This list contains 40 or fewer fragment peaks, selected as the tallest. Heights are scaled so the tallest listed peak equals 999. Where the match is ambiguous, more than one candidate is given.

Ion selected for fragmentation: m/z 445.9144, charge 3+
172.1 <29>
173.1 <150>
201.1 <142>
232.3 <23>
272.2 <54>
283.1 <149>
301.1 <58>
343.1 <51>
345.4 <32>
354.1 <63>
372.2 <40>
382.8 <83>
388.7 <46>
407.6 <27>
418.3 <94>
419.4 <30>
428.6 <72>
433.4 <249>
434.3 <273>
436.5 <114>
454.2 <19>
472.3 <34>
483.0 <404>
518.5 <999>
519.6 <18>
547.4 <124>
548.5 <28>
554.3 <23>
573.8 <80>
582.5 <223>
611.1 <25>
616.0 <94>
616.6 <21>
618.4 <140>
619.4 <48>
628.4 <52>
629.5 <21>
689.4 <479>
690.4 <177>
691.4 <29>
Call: DGQAVTGFATLKK 0.99
Mods: none
Molecular formula: C59H98N16O19
Calculated monoisotopic mass: 1334.7194 Da
Matched intensity: 50%
Backbone bonds with an ion: 6 of 12
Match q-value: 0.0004
Measured neutral mass: 1334.721 Da
Order taken from the database: G7-K13
Annotated peaks:
173.1 b2
283.1 b3-H2O
301.1 b3
372.2 b4
382.8 y7++
433.4 y8++
483.0 y9++
518.5 y10++
554.3 b6-H2O
582.5 y11++
611.1 y12++

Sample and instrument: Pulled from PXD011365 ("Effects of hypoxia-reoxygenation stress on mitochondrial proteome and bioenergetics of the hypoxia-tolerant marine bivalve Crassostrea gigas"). Sample organism: Magallana gigas. Sample details: material: gill mitochondria. Digested with trypsin. Acquired with CID fragmentation. Low-resolution MS/MS; allow 0.5 m/z on fragment masses.